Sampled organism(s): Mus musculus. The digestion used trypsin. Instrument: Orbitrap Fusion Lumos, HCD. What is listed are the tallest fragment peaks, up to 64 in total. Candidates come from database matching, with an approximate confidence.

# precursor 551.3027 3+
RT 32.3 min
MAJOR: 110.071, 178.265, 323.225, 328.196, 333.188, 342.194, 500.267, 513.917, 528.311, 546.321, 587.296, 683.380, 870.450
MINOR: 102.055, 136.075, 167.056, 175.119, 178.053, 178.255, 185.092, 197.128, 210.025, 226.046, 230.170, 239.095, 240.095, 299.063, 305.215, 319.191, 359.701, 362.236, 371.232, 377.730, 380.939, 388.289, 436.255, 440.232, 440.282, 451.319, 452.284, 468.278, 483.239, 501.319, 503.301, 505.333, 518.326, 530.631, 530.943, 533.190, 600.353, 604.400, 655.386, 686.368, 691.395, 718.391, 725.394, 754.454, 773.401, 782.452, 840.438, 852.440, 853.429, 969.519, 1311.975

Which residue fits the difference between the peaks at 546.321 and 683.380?
Between the peaks lies a gap of 137.059, matching histidine (H), for which the residue mass is 137.059.

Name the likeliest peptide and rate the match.
[TMTpro]-GPSHVPSVSPPMR
Est. probability: 0.99

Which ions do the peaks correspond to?
y8+ 870.450, b3+ 546.321, immonium H 110.071, b4++ 342.194, b4+ 683.380, b3-H2O+ 528.311, y5+ 587.296, b4-H2O++ 333.188, y4+ 500.267, y7+ 773.401, y1+ 175.119, y6+ 686.368, y4-NH3+ 483.239, tag ion 305.215, PS internal 185.092, b1+ 362.236, b5+ 782.452, a3+ 518.326, a5+ 754.454, y8-NH3+ 853.429, a4+ 655.386, y9+ 969.519, y8-H2O+ 852.440, VP internal 197.128

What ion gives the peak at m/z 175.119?
At m/z 175.119 the ion is y1+, which denotes the last residue (R), charge 1+.

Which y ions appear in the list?
y1, y4, y5, y6, y7, y8 and y9.